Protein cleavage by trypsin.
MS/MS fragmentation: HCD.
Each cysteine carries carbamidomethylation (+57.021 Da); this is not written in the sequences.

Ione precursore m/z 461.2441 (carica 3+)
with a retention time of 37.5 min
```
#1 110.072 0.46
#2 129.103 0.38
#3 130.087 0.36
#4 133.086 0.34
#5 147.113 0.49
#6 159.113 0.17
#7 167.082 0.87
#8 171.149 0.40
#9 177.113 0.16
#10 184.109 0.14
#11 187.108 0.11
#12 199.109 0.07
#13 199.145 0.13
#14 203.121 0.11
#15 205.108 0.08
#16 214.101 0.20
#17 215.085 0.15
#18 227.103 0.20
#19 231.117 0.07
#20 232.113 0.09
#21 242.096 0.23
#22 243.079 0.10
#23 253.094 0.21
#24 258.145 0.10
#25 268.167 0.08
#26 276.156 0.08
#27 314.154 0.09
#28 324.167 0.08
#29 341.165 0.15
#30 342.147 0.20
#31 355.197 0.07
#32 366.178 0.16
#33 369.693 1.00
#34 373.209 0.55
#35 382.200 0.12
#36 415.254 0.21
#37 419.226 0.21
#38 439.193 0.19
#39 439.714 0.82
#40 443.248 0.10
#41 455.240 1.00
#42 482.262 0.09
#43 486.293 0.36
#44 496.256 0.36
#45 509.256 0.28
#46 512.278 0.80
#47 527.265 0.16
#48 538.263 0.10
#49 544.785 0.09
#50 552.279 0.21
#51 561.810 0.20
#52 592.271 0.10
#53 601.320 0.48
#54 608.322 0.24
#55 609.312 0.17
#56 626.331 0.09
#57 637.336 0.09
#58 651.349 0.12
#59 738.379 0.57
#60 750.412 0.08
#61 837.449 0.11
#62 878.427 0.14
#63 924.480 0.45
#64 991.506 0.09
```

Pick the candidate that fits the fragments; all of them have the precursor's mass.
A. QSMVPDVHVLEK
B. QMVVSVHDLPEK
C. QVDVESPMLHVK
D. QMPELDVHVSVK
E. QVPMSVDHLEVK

B fits best.

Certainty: very high
Fragment ions: y6++ (369.693), p-H2O+++ (455.240), b8-H2O++ (439.714), y9++ (512.278), y6+ (738.379), y3+ (373.209), y1+ (147.113), y5+ (601.320), immonium H (110.072), y8+ (924.480), int VV-CO (171.149), y1-H2O+ (129.103), y1-NH3+ (130.087), y4+ (486.293), b9-H2O++ (496.256), b2-H2O+ (242.096), y7++ (419.226), int HD (253.094), int PE (227.103), b3-NH3+ (342.147), y10++ (561.810), int SVHD (439.193), b5-H2O+ (527.265), int HDL (366.178), b3-H2O+ (341.165), b8-H2O+ (878.427), int VV (199.145), b7-H2O++ (382.200), int MV-CO (203.121), y7+ (837.449), y3++ (187.108), y2-H2O+ (258.145), b2-NH3+ (243.079), b6-H2O+ (626.331), a2+ (232.113), b9-H2O+ (991.506), b10-H2O++ (544.785), int SVH (324.167), y2+ (276.156), int MV (231.117), y3-H2O+ (355.197), int PE-CO (199.109)